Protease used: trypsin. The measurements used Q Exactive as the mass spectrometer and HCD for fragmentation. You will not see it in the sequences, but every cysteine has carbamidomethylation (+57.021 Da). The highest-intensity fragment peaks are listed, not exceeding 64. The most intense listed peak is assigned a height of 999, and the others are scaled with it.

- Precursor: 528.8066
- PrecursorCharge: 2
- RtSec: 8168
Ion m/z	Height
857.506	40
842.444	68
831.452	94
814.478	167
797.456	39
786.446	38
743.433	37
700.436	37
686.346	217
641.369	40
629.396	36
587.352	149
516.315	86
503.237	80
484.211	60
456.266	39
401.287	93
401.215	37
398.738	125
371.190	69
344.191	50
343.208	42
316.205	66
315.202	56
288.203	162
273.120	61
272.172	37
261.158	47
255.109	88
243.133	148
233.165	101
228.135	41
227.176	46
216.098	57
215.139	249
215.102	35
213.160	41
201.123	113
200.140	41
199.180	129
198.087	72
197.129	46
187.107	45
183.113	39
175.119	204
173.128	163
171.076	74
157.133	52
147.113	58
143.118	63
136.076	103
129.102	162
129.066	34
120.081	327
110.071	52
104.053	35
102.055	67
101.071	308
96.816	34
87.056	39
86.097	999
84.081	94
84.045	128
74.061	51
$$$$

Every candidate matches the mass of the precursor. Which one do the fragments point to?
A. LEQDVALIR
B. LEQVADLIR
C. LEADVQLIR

Best fit: B
Matching b and y ions: 6 for A, 8 for B and 6 for C.

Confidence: 99%
Assigned peaks: Imm-E-H2O at 84.05, Imm-L/I at 86.10, Imm-Q at 101.07, Imm-E at 102.06, y1 at 175.12, a2 at 215.14, b2 at 243.13, y2 at 288.20, b3 at 371.19, y7-H2O^2 at 398.74, y3 at 401.29, y4 at 516.32, y5 at 587.35, y7-NH3 at 797.46, y7 at 814.48